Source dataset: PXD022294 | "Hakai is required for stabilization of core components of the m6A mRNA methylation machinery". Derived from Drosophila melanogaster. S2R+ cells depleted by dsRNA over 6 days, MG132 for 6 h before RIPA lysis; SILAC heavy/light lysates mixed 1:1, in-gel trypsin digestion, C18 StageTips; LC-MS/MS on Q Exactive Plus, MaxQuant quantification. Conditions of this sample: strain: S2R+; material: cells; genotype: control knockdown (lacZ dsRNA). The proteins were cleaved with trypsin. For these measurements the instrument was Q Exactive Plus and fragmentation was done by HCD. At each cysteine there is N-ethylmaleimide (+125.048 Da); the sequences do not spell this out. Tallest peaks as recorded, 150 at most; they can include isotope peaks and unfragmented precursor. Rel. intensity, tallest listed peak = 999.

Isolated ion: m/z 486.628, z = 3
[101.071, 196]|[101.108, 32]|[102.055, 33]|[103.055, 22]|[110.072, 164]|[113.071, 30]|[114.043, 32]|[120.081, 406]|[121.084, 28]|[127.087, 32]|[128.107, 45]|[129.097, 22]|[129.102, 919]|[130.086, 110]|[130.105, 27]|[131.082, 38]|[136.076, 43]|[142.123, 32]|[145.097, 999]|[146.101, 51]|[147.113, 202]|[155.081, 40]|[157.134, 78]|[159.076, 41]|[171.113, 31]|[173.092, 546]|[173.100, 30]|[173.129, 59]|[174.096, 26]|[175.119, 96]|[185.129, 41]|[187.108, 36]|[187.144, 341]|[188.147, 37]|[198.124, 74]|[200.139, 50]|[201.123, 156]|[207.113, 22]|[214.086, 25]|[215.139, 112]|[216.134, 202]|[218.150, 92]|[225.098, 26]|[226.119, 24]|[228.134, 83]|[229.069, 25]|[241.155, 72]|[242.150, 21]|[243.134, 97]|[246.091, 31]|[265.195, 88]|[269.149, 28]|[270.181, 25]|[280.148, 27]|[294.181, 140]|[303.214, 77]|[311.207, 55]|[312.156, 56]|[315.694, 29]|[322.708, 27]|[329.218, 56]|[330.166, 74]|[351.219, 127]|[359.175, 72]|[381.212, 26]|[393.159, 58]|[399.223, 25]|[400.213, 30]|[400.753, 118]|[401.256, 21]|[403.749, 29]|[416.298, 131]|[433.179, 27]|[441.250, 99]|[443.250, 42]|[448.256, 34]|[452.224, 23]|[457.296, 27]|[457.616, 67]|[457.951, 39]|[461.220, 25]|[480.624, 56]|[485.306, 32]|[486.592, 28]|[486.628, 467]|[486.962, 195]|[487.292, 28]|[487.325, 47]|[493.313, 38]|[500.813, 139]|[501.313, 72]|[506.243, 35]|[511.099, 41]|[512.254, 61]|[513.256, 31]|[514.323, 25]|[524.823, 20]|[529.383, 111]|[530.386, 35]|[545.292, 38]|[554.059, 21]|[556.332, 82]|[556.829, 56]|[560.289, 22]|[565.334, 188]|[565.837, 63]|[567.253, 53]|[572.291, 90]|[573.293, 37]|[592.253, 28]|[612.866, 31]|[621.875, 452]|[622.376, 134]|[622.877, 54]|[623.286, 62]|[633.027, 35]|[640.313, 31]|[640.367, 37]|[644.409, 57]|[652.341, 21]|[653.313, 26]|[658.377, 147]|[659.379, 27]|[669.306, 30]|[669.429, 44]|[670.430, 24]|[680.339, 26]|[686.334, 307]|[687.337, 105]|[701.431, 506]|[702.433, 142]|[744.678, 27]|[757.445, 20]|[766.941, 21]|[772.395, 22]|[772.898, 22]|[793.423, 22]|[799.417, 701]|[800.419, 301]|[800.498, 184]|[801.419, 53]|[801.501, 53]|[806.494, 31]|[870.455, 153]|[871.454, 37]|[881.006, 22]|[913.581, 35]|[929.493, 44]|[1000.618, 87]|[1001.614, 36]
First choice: SKLESLVGDLIKR (almost certain, 99%)
Modified residues: none; Calculated monoisotopic mass: 1456.8613 Da; Backbone bonds with an ion: 12 of 12; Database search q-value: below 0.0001; From protein: Heat shock 70 kDa protein cognate 5 (Hsc70-5, P29845); Position in protein: 349-361; Neutral mass: 1456.862 Da
Annotated peaks:
175.119 y1
303.214 y2
416.298 y3
529.383 y4
265.195 y4 2+
644.409 y5
322.708 y5 2+
701.431 y6
351.219 y6 2+
800.498 y7
400.753 y7 2+
913.581 y8
457.296 y8 2+
1000.618 y9
500.813 y9 2+
565.334 y10 2+
621.875 y11 2+
457.616 y12 3+
216.134 b2
329.218 b3
545.292 b5
658.377 b6
757.445 b7
929.493 b9
200.139 y3-NH3 2+
556.332 y10-H2O 2+
612.866 y11-H2O 2+
198.124 b2-H2O
311.207 b3-H2O
640.367 b6-H2O
399.223 b8-NH3 2+
480.624 prec-H2O 3+
486.628 prec 3+
270.181 internal LVG
312.156 internal LES-H2O
330.166 internal LES
443.250 internal LESL
101.108 K immonium
102.055 E immonium
401.256 y7 2+ 13C
457.951 y12 3+ 13C
486.962 prec 3+ 13C
501.313 y9 2+ 13C
530.386 y4 13C
556.829 y10-H2O 2+ 13C
565.837 y10 2+ 13C
622.376 y11 2+ 13C
622.877 y11 2+ 13C2
659.379 b6 13C
702.433 y6 13C
801.501 y7 13C
1001.614 y9 13C
Apparently also in the isolation window: TALNMFFK (2+), giving y1 147.113, b2 173.092, y2 294.181, y3 441.250, y4 572.291, y5 686.334, y6 799.417, y7 870.455